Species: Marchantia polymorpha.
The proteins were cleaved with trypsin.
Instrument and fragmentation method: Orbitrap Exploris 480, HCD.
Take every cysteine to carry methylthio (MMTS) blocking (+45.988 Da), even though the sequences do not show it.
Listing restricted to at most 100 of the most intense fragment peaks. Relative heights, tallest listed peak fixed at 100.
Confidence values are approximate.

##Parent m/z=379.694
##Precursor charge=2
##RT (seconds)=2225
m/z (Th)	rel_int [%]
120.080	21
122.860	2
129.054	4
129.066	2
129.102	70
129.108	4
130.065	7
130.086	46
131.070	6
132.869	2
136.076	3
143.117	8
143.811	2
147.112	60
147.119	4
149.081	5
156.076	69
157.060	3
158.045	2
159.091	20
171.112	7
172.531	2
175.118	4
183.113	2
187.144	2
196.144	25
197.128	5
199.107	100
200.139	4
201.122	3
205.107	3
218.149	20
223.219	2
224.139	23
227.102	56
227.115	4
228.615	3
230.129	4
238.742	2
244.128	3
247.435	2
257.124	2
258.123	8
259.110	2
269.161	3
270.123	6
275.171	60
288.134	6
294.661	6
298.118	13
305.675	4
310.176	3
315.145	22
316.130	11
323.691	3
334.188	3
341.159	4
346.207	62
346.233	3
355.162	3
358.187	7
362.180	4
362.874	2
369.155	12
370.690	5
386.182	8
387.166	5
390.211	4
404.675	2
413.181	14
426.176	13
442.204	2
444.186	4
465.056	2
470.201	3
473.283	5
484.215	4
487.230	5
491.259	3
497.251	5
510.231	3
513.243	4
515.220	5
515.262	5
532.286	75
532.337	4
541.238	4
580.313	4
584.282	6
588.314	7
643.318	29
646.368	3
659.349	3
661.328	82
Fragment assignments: y1+ (147.112); y2+ (218.149); y3+ (275.171); y4+ (346.207); y5+ (532.286); y6+ (661.328); b2+ (227.102); b3+ (413.181); b4+ (484.215); b5+ (541.238); y1-H2O+ (129.102); y1-NH3+ (130.086); y2-H2O+ (200.139); y2-NH3+ (201.122); y5-NH3+ (515.262); y6-H2O+ (643.318); a2+ (199.107); a5+ (513.243); parent-H2O++ (370.690); internal-AG (129.066); internal-WA-CO (230.129); internal-WA (258.123); internal-EW-CO (288.134); internal-EW-H2O (298.118); internal-WAG (315.145); internal-EW (316.130); internal-EWA-H2O (369.155); internal-WAGA (386.182); internal-EWA (387.166); internal-EWAG (444.186); imm. W (159.091)
Interpretation: PEWAGAK 99%
Chemical formula: C35H51N9O10